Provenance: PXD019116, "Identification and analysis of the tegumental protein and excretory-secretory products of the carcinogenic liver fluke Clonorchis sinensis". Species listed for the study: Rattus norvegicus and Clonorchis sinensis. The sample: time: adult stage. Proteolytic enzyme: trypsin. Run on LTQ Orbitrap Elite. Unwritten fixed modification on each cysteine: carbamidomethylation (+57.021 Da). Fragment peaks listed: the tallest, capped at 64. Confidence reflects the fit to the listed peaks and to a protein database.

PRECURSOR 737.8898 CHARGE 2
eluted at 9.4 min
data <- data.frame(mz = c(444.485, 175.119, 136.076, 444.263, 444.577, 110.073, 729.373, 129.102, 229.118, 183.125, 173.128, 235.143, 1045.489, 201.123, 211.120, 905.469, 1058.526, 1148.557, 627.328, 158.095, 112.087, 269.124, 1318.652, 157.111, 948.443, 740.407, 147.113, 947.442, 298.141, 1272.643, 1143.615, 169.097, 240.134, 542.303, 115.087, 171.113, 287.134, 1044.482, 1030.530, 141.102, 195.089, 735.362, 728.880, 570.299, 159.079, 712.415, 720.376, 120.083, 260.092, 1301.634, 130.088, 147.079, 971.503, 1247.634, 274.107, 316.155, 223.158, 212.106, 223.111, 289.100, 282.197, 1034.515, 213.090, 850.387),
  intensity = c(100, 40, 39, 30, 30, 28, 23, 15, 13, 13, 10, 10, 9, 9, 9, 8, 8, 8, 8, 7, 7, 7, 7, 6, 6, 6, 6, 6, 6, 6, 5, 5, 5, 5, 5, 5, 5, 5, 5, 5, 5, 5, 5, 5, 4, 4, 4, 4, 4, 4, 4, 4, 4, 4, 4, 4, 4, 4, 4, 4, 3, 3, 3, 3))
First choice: RAVNEGLSSGSLER
Match probability: 0.99
Precursor error: +7.8 ppm | Share of listed intensity explained: 29% | Bond coverage: 10 of 13 | Precursor neutral mass: 1473.765 Da | Stretches of unproven order: S8-G10, L12-E13
Ions assigned: {"y1": 175.119, "y7": 735.362, "y9": 905.469, "y10": 1034.515, "y11": 1148.557, "y12": 1247.634, "y13": 1318.652, "b5": 570.299, "b6": 627.328, "b7": 740.407, "b10": 971.503, "b11": 1058.526, "y1-NH3": 158.095, "y2-NH3": 287.134, "y13-NH3": 1301.634, "b2-NH3": 211.120, "a5": 542.303, "a7": 712.415, "a11": 1030.530, "precursor-H2O++": 728.880, "precursor-NH3++": 729.373, "immonium R-NH3": 112.087}